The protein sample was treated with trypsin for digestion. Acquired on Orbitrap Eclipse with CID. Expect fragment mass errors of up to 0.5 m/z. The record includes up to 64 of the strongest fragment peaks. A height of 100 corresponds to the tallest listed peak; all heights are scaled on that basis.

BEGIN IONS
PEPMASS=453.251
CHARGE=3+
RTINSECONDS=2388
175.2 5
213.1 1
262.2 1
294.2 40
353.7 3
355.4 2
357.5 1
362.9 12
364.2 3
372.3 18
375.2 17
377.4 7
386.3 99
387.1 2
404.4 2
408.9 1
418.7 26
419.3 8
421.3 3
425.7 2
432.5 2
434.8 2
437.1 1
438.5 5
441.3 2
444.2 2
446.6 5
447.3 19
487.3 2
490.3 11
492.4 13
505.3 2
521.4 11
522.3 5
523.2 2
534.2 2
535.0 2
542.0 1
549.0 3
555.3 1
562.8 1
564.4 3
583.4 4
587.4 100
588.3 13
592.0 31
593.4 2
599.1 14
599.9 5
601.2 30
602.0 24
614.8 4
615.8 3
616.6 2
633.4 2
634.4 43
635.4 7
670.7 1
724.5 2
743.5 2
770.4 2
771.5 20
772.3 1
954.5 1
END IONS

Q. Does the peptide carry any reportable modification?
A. Yes, record a TMTpro tag on the N-terminus.

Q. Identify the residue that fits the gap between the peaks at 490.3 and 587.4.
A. The distance between the peaks is 97.1, which fits the residue mass of proline (P), 97.1.

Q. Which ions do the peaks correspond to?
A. 175.2: y1; 375.2: y3; 490.3: y4; 587.4: y5; 294.2: y5(2+); 362.9: y6(2+); 954.5: y8; 404.4: b1; 634.4: b3; 771.5: b4; 386.3: b4(2+); 434.8: b5(2+); 492.4: b6(2+); 549.0: b7(2+); 353.7: y6-H2O(2+); 377.4: b4-H2O(2+); 583.4: b8-H2O(2+); 418.7: y7-NH3(2+) or y7-H2O(2+); 447.3: precursor-H2O(3+); 588.3: y5 isotope; 635.4: b3 isotope; 772.3: b4 isotope

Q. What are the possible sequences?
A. {"[TMTpro]-VTEHPDISR": "99%"}

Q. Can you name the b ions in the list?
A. b1, b3, b4, b5, b6 and b7.